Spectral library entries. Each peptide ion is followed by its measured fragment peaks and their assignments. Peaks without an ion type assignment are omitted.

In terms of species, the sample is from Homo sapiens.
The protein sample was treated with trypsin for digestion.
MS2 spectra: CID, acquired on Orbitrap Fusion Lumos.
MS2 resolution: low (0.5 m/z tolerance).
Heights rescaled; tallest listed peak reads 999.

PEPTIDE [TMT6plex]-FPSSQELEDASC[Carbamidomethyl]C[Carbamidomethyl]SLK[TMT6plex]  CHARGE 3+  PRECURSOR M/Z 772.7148
[376.23, 925] = y(1)
[448.71, 96] = y(5)(2+)
[489.35, 298] = y(2)
[490.38, 101] = y(2)+i
[492.41, 155] = y(6)(2+)
[574.51, 356] = b(8)(2+)
[576.39, 411] = y(3)
[577.30, 210] = y(3)+i
[585.43, 87] = y(8)(2+)
[631.98, 310] = b(9)(2+)
[658.48, 92] = b(10)-H2O(2+)
[667.63, 999] = b(10)(2+)
[701.99, 162] = b(11)-H2O(2+)
[710.72, 276] = b(11)(2+)
[736.55, 703] = y(4)
[737.44, 229] = y(4)+i
[791.17, 70] = b(12)(2+)
[825.84, 144] = y(12)-H2O(2+)
[896.46, 269] = y(5)
[897.46, 176] = y(5)+i
[905.52, 254] = b(6) or b(14)-H2O(2+)
[983.46, 203] = y(6)
[1018.49, 147] = b(7)
[1019.50, 115] = b(7)+i
[1147.56, 149] = b(8)
[1169.64, 71] = y(8)
[1262.54, 80] = b(9)
[1333.59, 161] = b(10)
[1420.63, 71] = b(11)
Assignment confidence: 0.99

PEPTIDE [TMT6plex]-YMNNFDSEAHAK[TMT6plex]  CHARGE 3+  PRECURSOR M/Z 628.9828
[292.72, 389] = y(3)(2+)
[328.16, 198] = y(4)(2+)
[376.28, 503] = y(1)
[377.18, 52] = y(1)+i
[427.27, 83] = y(6)-H2O(2+)
[436.29, 516] = y(6)(2+)
[447.25, 999] = y(2)
[448.27, 74] = y(2)+i
[493.66, 54] = y(7)(2+)
[507.73, 48] = b(6)(2+)
[524.32, 93] = b(2)
[551.25, 94] = b(7)(2+)
[584.37, 607] = y(3)
[585.39, 62] = y(3)+i
[606.88, 170] = b(8)-H2O(2+)
[623.05, 197] = precursor-H2O(3+)
[638.27, 80] = b(3)
[655.29, 202] = y(4)
[719.88, 464] = b(10)(2+)
[752.35, 236] = b(4)
[755.40, 368] = b(11)(2+)
[871.45, 59] = y(6)
[899.42, 115] = b(5)
[986.40, 53] = y(7)
[1014.45, 511] = b(6)
[1015.41, 86] = b(6)+i
[1101.53, 87] = b(7)
[1230.49, 215] = b(8)
[1231.45, 51] = b(8)+i
[1301.54, 438] = b(9)
[1302.46, 100] = b(9)+i
Assignment confidence: 0.99

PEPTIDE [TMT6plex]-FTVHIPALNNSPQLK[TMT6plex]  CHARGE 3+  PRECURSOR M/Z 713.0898
[357.85, 285] = b(4)(2+) or y(4)(2+)
[376.27, 223] = y(1)
[414.51, 97] = b(5)(2+)
[489.40, 190] = y(2) or b(7)-H2O(2+)
[498.46, 185] = b(7)(2+)
[555.09, 210] = b(8)(2+)
[572.14, 80] = y(8)(2+)
[577.31, 140] = b(3)
[612.19, 252] = b(9)(2+)
[617.43, 69] = y(3)
[656.17, 999] = y(10)(2+)
[668.80, 108] = b(10)(2+)
[703.55, 209] = b(11)-H2O(2+) or y(11)-H2O(2+)
[801.48, 153] = y(5)
[825.39, 110] = b(13)(2+)
[827.47, 680] = b(5)
[915.51, 95] = y(6)
[916.53, 70] = y(6)+i
[1029.57, 89] = y(7)
[1310.76, 55] = y(10)
Assignment confidence: 0.98